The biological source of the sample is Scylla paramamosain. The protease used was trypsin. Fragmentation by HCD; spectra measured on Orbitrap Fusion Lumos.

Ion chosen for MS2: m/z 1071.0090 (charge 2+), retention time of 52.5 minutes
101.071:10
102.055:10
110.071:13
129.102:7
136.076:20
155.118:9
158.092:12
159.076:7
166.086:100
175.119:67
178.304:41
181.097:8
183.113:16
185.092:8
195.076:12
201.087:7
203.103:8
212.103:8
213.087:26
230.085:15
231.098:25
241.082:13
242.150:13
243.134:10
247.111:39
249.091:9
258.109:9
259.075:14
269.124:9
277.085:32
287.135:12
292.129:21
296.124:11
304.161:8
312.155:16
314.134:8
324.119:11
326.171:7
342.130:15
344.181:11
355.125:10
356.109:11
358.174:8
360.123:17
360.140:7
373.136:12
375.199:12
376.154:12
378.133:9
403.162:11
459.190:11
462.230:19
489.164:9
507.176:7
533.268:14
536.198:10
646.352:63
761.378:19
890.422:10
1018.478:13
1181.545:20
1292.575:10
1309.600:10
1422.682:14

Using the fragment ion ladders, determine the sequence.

Neutral precursor mass: 2140.003 Da, from m/z 1071.0090 at charge 2+.

The y ladder begins at 19.018 (water plus a proton) and is read from the C-terminus:
y1 175.119: +156.101 = R
y2 304.161: +129.042 = E
y3 375.199: +71.038 = A
y4 462.230: +87.031 = S
y5 533.268: +71.038 = A
y6 646.352: +113.084 = L/I
y7 761.378: +115.026 = D
y8 890.422: +129.044 = E
y9 1018.478: +128.056 = Q
y10 1181.545: +163.067 = Y
y11 1309.600: +128.055 = Q
y12 1422.682: +113.082 = L/I
Last y ion to whole peptide (MH+): 718.33 = unidentified residues

b-ion series, N-terminus onward, starting at 1.007 (a proton):
b2 247.111: +246.104 = a mass that would fit M(+15.99) + V
b3 376.154: +129.043 = E

From b 376.154, y 1422.682 and the neutral mass: 343.18 = unidentified residues

Result: [246.104 Da]E[343.18 Da]LQYQEDLASAER, incomplete where a mass is shown. Mass does not tell L from I, so L stands for either.

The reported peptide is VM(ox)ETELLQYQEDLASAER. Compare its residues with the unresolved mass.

246.104 = VM(ox) (calculated 246.104)
343.18 = TEL (calculated 343.174)
Its calculated mass is 2139.999 Da, and the precursor gives 2140.003.

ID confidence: very strong, 99%
Fragment matches:
  101.071 Q immonium
  102.055 E immonium
  136.076 Y immonium
  158.092 y1-17
  175.119 y1
  183.113 b2-64
  247.111 b2
  287.135 y2-17
  304.161 y2
  312.155 b3-64
  326.171 int. TEL-18
  342.130 int. ETE-18
  344.181 int. TEL
  355.125 int. QED-18
  358.174 y3-17
  360.123 int. M(ox)ET-18
  360.140 int. ETE
  373.136 int. QED
  375.199 y3
  376.154 b3
  378.133 int. M(ox)ET
  459.190 b4-18
  462.230 y4
  507.176 int. M(ox)ETE
  533.268 y5
  536.198 int. YQED
  646.352 y6
  761.378 y7
  890.422 y8
  1018.478 y9
  1181.545 y10
  1292.575 y11-17
  1309.600 y11
  1422.682 y12